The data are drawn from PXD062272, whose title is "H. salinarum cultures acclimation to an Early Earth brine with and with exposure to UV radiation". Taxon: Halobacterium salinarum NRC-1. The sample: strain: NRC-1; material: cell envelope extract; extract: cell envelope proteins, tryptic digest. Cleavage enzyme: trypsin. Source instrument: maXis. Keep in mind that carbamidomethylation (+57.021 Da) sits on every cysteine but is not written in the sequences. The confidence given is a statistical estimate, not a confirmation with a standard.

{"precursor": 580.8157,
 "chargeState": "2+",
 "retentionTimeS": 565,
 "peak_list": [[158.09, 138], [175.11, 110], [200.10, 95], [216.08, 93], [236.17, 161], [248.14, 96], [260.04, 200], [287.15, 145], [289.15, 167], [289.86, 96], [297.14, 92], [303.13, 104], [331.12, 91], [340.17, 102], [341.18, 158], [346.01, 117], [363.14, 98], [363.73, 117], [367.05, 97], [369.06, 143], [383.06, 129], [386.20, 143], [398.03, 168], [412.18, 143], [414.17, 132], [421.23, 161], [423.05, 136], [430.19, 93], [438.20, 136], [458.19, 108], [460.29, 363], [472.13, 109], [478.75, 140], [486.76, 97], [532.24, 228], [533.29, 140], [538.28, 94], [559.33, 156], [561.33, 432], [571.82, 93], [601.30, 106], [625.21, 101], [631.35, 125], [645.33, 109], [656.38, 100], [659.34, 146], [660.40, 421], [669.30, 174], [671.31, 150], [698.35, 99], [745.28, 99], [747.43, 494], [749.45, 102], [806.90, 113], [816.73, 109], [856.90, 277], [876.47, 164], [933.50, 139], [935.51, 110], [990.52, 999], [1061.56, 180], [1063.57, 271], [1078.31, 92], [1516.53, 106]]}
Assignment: VAGGESVTITAR
Estimated confidence: 0.99
PTMs: none
Calculated monoisotopic mass: 1159.6197 Da
Intensity explained: 34%
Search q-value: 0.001
Protein match: Cytochrome-like protein (fbr, P82857)
Location: 494-505
Neutral mass: 1159.617 Da
Residues the ladder does not order: I9-R12
Marked peaks: 460.29 (y4), 561.33 (y5), 660.40 (y6), 747.43 (y7), 876.47 (y8), 933.50 (y9), 990.52 (y10), 1061.56 (y11), 158.09 (y1-NH3), 486.76 (y10-H2O++), 571.82 (prec-H2O++)